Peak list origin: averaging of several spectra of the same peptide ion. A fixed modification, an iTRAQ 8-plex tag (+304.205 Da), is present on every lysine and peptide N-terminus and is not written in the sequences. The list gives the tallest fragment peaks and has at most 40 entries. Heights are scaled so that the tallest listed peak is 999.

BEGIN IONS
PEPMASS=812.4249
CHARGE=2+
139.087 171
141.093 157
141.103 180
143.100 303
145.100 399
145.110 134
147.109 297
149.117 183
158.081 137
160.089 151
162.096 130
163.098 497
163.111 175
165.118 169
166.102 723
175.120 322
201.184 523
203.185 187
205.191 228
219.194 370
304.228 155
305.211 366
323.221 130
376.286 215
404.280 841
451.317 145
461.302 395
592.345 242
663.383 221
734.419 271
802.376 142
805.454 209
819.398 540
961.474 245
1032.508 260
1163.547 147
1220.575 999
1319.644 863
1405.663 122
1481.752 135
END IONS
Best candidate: VGMAAAPSGASTGSR [99%]
PTMs: only the fixed ones; Chemical formula: C59[13C]7H114N21[15N]O23S; Cleavages seen: 7 of 14; Protein match: Enolase (eno, P0A6P9); Species: Escherichia coli; Stretches of unproven order: P7-S14
Interpreted peaks: y14 (1220.575), b1 (404.280), y9 (819.398), b2 (461.302), whole tag (305.211), y1 (175.120), b5 (734.419), y12 (1032.508), y11 (961.474), b3 (592.345), b4 (663.383), a1 (376.286), b6 (805.454), y13 (1163.547), y9-NH3 (802.376)

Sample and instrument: The sample was taken from Escherichia coli. For these spectra the fragmentation method was HCD.